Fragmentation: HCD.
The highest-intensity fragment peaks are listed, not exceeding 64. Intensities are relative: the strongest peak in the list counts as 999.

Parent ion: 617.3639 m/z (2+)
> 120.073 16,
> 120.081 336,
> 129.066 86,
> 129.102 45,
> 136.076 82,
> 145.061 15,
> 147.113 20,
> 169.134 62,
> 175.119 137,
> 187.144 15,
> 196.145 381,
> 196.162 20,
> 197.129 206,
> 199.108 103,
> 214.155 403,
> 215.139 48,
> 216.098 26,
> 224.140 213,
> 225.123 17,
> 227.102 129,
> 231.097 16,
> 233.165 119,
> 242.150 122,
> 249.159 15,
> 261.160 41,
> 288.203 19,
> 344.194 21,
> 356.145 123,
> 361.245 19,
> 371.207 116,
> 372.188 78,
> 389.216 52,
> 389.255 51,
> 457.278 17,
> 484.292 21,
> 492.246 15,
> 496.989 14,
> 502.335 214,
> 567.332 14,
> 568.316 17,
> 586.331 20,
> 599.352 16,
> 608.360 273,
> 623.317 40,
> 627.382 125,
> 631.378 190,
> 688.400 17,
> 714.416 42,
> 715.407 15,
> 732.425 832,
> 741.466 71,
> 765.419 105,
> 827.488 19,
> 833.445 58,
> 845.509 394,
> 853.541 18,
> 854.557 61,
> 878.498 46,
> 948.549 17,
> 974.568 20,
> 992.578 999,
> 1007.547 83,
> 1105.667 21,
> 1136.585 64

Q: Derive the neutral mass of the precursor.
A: Neutral mass = 2 × (m/z − 1.00728) = 1232.713 Da.

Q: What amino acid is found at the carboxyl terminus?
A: R = arginine.

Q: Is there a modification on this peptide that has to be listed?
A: No modifications to list.

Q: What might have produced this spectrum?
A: QIFITELTLR 99%

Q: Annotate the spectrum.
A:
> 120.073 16 none,
> 120.081 336 imm(F),
> 129.066 86 none,
> 129.102 45 none,
> 136.076 82 none,
> 145.061 15 none,
> 147.113 20 none,
> 169.134 62 none,
> 175.119 137 y1,
> 187.144 15 internal IT-CO,
> 196.145 381 none,
> 196.162 20 none,
> 197.129 206 internal IT-H2O,
> 199.108 103 none,
> 214.155 403 a2,
> 215.139 48 internal IT,
> 216.098 26 none,
> 224.140 213 b2-H2O,
> 225.123 17 b2-NH3,
> 227.102 129 none,
> 231.097 16 internal TE,
> 233.165 119 internal IF-CO,
> 242.150 122 b2,
> 249.159 15 none,
> 261.160 41 internal IF,
> 288.203 19 y2,
> 344.194 21 none,
> 356.145 123 none,
> 361.245 19 none,
> 371.207 116 b3-H2O,
> 372.188 78 b3-NH3,
> 389.216 52 b3,
> 389.255 51 y3,
> 457.278 17 none,
> 484.292 21 b4-H2O,
> 492.246 15 none,
> 496.989 14 none,
> 502.335 214 y4,
> 567.332 14 none,
> 568.316 17 none,
> 586.331 20 none,
> 599.352 16 none,
> 608.360 273 prec-H2O^2+,
> 623.317 40 none,
> 627.382 125 none,
> 631.378 190 y5,
> 688.400 17 none,
> 714.416 42 y6-H2O,
> 715.407 15 none,
> 732.425 832 y6,
> 741.466 71 none,
> 765.419 105 none,
> 827.488 19 none,
> 833.445 58 none,
> 845.509 394 y7,
> 853.541 18 none,
> 854.557 61 none,
> 878.498 46 none,
> 948.549 17 none,
> 974.568 20 y8-H2O,
> 992.578 999 y8,
> 1007.547 83 none,
> 1105.667 21 y9,
> 1136.585 64 none

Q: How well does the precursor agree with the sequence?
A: By calculation the m/z is 617.3637, which means an error of +0.3 ppm.

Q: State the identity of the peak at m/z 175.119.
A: m/z 175.119 is assigned as y1, that is, the last residue (R), charge 1+.

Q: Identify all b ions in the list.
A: b2 and b3.

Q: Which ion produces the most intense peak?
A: The peak at m/z 992.578 is assigned to y8, which represents the last 8 residues (FITELTLR), charge 1+.